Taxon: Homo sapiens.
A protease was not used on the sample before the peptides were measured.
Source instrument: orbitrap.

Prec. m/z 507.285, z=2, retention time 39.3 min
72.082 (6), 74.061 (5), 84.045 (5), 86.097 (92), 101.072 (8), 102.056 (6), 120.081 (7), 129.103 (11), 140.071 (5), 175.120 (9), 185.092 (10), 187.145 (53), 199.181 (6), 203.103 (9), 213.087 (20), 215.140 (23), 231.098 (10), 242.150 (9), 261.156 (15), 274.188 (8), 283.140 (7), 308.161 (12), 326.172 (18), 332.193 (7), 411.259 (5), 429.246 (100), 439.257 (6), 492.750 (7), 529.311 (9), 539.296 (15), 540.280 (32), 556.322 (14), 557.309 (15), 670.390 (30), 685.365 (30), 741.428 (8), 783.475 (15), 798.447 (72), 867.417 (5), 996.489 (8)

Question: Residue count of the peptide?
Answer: 9 residues in total.

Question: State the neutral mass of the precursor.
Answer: Subtract 1.00728 from the m/z and multiply the result by 2: 1012.555 Da.

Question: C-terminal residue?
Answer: Lysine (K)

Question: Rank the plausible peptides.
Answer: ETILQPANK
Confidence in the match: confident, 99%

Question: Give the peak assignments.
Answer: 74.061 -> imm(T), 84.045 -> imm(E-18), 86.097 -> imm(L/I), 101.072 -> imm(Q), 102.056 -> a1, 129.103 -> y1-18, 187.145 -> internal TI-28, 203.103 -> a2, 213.087 -> b2-18, 215.140 -> internal TI, 231.098 -> b2, 242.150 -> internal LQ, 261.156 -> y2, 283.140 -> internal PAN, 326.172 -> b3-18, 332.193 -> y3, 429.246 -> y4, 439.257 -> b4-18, 540.280 -> y5-17, 557.309 -> y5, 670.390 -> y6, 783.475 -> y7

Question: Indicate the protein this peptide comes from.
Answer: Glycogenin-2 (GYG2, O15488), residues 409 to 417.

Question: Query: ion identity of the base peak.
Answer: m/z 429.246 is identified as y4, representing the last 4 residues (PANK), charge 1+.

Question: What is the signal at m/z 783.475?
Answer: Assignment for m/z 783.475: y7, i.e. the last 7 residues (ILQPANK), charge 1+.

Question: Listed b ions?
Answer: b2.